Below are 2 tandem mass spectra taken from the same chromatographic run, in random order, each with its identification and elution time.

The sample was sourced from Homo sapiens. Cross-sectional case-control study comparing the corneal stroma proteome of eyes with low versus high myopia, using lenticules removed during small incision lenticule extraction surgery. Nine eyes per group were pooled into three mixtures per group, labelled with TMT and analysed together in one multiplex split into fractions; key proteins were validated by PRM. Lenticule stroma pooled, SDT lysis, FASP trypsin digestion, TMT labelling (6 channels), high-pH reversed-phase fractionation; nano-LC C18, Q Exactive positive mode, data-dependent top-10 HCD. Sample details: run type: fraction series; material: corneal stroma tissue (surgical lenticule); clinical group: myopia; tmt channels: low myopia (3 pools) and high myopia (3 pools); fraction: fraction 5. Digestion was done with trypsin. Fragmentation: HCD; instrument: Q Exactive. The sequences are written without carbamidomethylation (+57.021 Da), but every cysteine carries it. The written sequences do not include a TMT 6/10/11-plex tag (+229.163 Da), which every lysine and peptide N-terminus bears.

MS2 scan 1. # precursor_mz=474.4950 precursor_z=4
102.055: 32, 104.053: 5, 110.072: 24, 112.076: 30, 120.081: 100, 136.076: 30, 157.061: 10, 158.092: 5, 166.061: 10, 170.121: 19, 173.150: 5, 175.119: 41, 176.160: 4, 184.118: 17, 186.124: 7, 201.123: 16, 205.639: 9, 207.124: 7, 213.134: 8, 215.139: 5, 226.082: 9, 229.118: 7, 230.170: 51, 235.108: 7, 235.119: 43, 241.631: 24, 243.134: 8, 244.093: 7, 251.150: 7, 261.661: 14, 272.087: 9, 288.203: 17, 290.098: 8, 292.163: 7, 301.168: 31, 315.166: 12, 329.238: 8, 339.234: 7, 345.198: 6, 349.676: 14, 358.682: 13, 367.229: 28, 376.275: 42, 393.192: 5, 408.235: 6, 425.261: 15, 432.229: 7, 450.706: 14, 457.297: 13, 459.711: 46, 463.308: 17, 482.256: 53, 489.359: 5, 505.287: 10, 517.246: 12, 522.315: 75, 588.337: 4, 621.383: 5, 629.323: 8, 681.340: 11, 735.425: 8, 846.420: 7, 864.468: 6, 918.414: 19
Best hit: HDFSSDLENVPHLR
Conf.: high
Next best: -
Ion assignments:
102.055: 32 "imm(E)", 104.053: 5 "unassigned", 110.072: 24 "imm(H)", 112.076: 30 "unassigned", 120.081: 100 "imm(F)", 136.076: 30 "unassigned", 157.061: 10 "unassigned", 158.092: 5 "y1-NH3", 166.061: 10 "unassigned", 170.121: 19 "unassigned", 173.150: 5 "unassigned", 175.119: 41 "y1", 176.160: 4 "unassigned", 184.118: 17 "b1 2+", 186.124: 7 "unassigned", 201.123: 16 "int DL-CO", 205.639: 9 "unassigned", 207.124: 7 "int PH-CO", 213.134: 8 "y3 2+", 215.139: 5 "int LE-CO", 226.082: 9 "int EN-H2O", 229.118: 7 "int DL", 230.170: 51 "intact tag", 235.108: 7 "int FS", 235.119: 43 "int PH", 241.631: 24 "b2 2+", 243.134: 8 "int LE", 244.093: 7 "int EN", 251.150: 7 "int HL", 261.661: 14 "y4 2+", 272.087: 9 "int SSD-H2O", 288.203: 17 "y2", 290.098: 8 "int SSD", 292.163: 7 "unassigned", 301.168: 31 "unassigned", 315.166: 12 "b3 2+", 329.238: 8 "unassigned", 339.234: 7 "a1", 345.198: 6 "unassigned", 349.676: 14 "b4-H2O 2+", 358.682: 13 "b4 2+", 367.229: 28 "b1", 376.275: 42 "unassigned", 393.192: 5 "b5-H2O 2+", 408.235: 6 "y3-NH3", 425.261: 15 "y3", 432.229: 7 "unassigned", 450.706: 14 "b6-H2O 2+", 457.297: 13 "unassigned", 459.711: 46 "b6 2+", 463.308: 17 "unassigned", 482.256: 53 "b2", 489.359: 5 "unassigned", 505.287: 10 "y4-NH3", 517.246: 12 "unassigned", 522.315: 75 "y4", 588.337: 4 "unassigned", 621.383: 5 "y5", 629.323: 8 "b3", 681.340: 11 "unassigned", 735.425: 8 "y6", 846.420: 7 "unassigned", 864.468: 6 "y7", 918.414: 19 "b6"
Eluted at 45.2 min

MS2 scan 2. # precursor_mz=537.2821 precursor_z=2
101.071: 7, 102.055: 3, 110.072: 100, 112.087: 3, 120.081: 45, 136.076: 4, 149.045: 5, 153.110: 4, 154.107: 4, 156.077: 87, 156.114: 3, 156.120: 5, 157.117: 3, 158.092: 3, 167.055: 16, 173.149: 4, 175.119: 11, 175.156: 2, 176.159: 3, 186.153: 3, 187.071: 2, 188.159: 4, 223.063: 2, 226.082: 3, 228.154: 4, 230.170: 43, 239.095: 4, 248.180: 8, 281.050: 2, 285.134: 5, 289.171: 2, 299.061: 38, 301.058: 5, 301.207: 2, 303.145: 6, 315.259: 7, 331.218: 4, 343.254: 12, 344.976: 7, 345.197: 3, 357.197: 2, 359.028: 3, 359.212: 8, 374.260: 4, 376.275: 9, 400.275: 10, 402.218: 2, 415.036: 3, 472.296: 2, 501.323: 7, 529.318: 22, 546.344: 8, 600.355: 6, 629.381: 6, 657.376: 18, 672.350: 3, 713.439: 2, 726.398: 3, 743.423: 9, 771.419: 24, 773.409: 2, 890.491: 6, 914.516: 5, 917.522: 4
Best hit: LGEQNFH
Conf.: fairly high
Next best: -
Ion assignments:
101.071: 7 "imm(Q)", 102.055: 3 "imm(E)", 110.072: 100 "imm(H)", 112.087: 3 "unassigned", 120.081: 45 "imm(F)", 136.076: 4 "unassigned", 149.045: 5 "unassigned", 153.110: 4 "unassigned", 154.107: 4 "unassigned", 156.077: 87 "y1", 156.114: 3 "unassigned", 156.120: 5 "unassigned", 157.117: 3 "unassigned", 158.092: 3 "unassigned", 167.055: 16 "unassigned", 173.149: 4 "unassigned", 175.119: 11 "unassigned", 175.156: 2 "unassigned", 176.159: 3 "unassigned", 186.153: 3 "unassigned", 187.071: 2 "int GE", 188.159: 4 "unassigned", 223.063: 2 "unassigned", 226.082: 3 "unassigned", 228.154: 4 "unassigned", 230.170: 43 "intact tag", 239.095: 4 "unassigned", 248.180: 8 "unassigned", 281.050: 2 "unassigned", 285.134: 5 "y2-H2O", 289.171: 2 "unassigned", 299.061: 38 "unassigned", 301.058: 5 "unassigned", 301.207: 2 "unassigned", 303.145: 6 "y2", 315.259: 7 "a1", 331.218: 4 "unassigned", 343.254: 12 "b1", 344.976: 7 "unassigned", 345.197: 3 "unassigned", 357.197: 2 "unassigned", 359.028: 3 "unassigned", 359.212: 8 "unassigned", 374.260: 4 "unassigned", 376.275: 9 "unassigned", 400.275: 10 "b2", 402.218: 2 "unassigned", 415.036: 3 "unassigned", 472.296: 2 "unassigned", 501.323: 7 "a3", 529.318: 22 "b3", 546.344: 8 "unassigned", 600.355: 6 "unassigned", 629.381: 6 "a4", 657.376: 18 "b4", 672.350: 3 "unassigned", 713.439: 2 "unassigned", 726.398: 3 "unassigned", 743.423: 9 "a5", 771.419: 24 "b5", 773.409: 2 "unassigned", 890.491: 6 "unassigned", 914.516: 5 "unassigned", 917.522: 4 "unassigned"
Eluted at 28.1 min